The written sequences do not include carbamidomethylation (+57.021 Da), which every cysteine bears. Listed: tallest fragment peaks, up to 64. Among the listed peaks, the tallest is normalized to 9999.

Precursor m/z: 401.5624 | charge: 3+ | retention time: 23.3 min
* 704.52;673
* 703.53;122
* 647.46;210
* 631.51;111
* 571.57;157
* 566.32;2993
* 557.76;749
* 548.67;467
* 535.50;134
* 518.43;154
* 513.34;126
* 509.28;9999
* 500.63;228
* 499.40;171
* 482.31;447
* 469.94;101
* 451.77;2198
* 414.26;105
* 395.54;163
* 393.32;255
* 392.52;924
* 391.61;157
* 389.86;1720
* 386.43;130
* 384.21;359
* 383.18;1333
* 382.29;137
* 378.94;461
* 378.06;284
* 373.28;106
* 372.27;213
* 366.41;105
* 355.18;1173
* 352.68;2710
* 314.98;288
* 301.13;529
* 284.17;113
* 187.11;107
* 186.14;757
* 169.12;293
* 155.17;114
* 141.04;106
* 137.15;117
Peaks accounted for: 169.12 [b2-17] | 186.14 [b2] | 301.13 [b3] | 352.68 [y6(2+)] | 383.18 [b4-17] | 384.21 [b4-17 iso1] | 451.77 [y8(2+)] | 482.31 [b5-17] | 509.28 [y9(2+)] | 566.32 [y10(2+)] | 647.46 [y5] | 704.52 [y6]
Proposed peptide: ANDVVGEQVK(+8.01)K(+8.01) (0.99)
Modifications: a heavy SILAC label on K10 and a heavy SILAC label on K11 | Molecular formula: C38[13C]12H87N11[15N]4O18 | Backbone bonds with an ion: 5 of 10 | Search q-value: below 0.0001 | Source protein: Triosephosphate isomerase (tpiA, A6QF83) | Location: 141-151 | Measured neutral mass: 1201.665 Da

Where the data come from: The sample under study is from Staphylococcus aureus subsp. aureus str. Newman. Proteolysis: trypsin. Note that fragmentation was by CID. MS2 resolution: low (0.5 m/z tolerance).